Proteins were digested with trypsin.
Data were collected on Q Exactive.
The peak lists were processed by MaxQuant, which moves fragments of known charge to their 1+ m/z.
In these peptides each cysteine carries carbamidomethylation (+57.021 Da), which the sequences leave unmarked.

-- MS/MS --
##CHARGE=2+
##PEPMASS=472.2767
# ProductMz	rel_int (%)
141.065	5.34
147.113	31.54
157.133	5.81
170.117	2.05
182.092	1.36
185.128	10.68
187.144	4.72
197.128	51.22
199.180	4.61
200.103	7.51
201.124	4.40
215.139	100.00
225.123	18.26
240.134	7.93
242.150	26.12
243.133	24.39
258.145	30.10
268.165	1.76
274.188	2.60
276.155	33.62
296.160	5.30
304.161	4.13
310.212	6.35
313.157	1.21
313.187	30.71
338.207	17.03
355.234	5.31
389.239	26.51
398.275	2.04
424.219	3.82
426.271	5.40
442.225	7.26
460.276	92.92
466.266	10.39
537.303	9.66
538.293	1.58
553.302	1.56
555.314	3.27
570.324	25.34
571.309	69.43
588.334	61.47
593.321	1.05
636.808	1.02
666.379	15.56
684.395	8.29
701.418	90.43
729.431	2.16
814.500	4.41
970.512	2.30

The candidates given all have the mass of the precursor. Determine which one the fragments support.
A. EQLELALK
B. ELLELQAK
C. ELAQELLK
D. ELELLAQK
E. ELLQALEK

E - ELLQALEK. Totals of matched b and y ions: 2 for A, 5 for B, 5 for C, 4 for D and 9 for E.

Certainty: almost certain
Fragment ions: 147.113 is y(1), 157.133 is AL-28 internal, 185.128 is AL internal, 200.103 is QA internal, 215.139 is a(2), 225.123 is b(2)-18, 242.150 is LQ internal, 243.133 is b(2), 258.145 is y(2)-18, 276.155 is y(2), 313.187 is LQA internal, 338.207 is b(3)-18, 355.234 is LLQ internal, 389.239 is y(3), 426.271 is LLQA internal, 460.276 is y(4), 466.266 is b(4)-18, 537.303 is b(5)-18, 555.314 is b(5), 570.324 is y(5)-18, 571.309 is y(5)-17, 588.334 is y(5), 684.395 is y(6)-17, 701.418 is y(6), 814.500 is y(7)